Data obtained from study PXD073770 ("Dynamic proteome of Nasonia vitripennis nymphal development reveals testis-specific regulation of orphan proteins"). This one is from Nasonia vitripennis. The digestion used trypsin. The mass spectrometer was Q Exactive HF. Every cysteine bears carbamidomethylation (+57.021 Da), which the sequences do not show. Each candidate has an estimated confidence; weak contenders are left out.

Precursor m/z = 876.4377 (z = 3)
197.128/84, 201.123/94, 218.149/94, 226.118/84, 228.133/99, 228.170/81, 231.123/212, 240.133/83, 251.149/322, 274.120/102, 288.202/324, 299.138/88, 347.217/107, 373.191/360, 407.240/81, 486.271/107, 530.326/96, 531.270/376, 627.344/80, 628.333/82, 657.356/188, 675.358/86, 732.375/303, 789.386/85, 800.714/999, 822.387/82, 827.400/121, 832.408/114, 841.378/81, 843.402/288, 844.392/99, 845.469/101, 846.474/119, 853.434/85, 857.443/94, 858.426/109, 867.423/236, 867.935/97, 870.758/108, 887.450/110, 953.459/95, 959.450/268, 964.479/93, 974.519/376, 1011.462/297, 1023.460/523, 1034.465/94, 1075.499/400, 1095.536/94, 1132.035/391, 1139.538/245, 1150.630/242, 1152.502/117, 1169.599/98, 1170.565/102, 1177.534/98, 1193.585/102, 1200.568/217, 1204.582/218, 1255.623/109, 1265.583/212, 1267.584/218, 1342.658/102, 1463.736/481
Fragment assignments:
b2 228.170
y2 288.202
b3-H2O 347.217
y4 530.326
y5-H2O 627.344
y5-NH3 628.333
y21 3+ 800.714
b15 2+ 827.400
y15 2+ 832.408
y7 845.469
p-NH3 3+ 870.758
y17 2+ 953.459
y8 974.519
y19 2+ 1075.499
y20 2+ 1132.035
b21 2+ 1170.565
y21 2+ 1200.568
y11 1255.623
y12 1342.658
Top hit: VKHLEDELSSFSSGHELSDLELR (prob. 0.99)
Mods: none; Mass error: +1.4 ppm; Intensity explained: 34%; Bond coverage: 11 of 22; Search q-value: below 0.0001; Measured neutral mass: 2626.291 Da